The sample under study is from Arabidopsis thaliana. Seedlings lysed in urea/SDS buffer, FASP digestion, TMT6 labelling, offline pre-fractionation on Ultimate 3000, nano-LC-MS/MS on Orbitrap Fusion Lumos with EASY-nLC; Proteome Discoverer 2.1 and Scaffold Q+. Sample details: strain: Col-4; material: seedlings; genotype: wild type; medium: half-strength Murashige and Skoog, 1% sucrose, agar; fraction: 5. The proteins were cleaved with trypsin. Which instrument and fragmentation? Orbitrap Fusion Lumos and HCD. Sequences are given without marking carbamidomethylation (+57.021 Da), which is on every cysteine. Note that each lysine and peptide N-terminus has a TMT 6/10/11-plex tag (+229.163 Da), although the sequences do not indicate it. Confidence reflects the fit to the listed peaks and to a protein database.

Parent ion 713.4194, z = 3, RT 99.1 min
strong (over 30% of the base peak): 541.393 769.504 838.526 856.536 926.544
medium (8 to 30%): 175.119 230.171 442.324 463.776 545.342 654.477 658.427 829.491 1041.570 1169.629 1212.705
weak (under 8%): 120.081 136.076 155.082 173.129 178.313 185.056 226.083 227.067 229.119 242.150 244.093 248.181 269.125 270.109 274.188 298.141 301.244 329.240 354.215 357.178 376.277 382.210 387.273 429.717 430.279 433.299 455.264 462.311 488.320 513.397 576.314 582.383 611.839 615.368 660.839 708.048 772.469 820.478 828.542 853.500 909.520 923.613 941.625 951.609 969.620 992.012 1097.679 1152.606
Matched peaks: 926.544 is y9; 856.536 is b6; 769.504 is b5; 541.393 is b3; 838.526 is b6-H2O; 545.342 is y5; 654.477 is b4; 1041.570 is y10; 442.324 is b2; 829.491 is y8; 1169.629 is y11; 1212.705 is b9; 463.776 is y9^2+; 230.171 is intact tag; 658.427 is y6; 175.119 is y1; 244.093 is internal-QD; 269.125 is internal-PGN; 951.609 is b7-H2O; 772.469 is y7; 329.240 is b1; 969.620 is b7; 909.520 is y9-NH3; 1152.606 is y11-NH3; 229.119 is internal-LD; 382.210 is internal-PGNL; 155.082 is internal-PG; 455.264 is y9-NH3^2+; 1097.679 is b8; 828.542 is a6; 941.625 is a7; 488.320 is y4; 301.244 is a1; 513.397 is a3; 274.188 is y2; 387.273 is y3; 242.150 is internal-IQ; 357.178 is internal-IQD; 270.109 is internal-DPG; 576.314 is y11-H2O^2+
Peptide: VLVLDSIQDPGNLGTLVR [0.99]
Mods: only the fixed ones; Formula: C92[13C]4H165N24[15N]O29; Precursor error: +2.5 ppm; Bond coverage: 17 of 17; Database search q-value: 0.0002; Order not shown by the fragments: none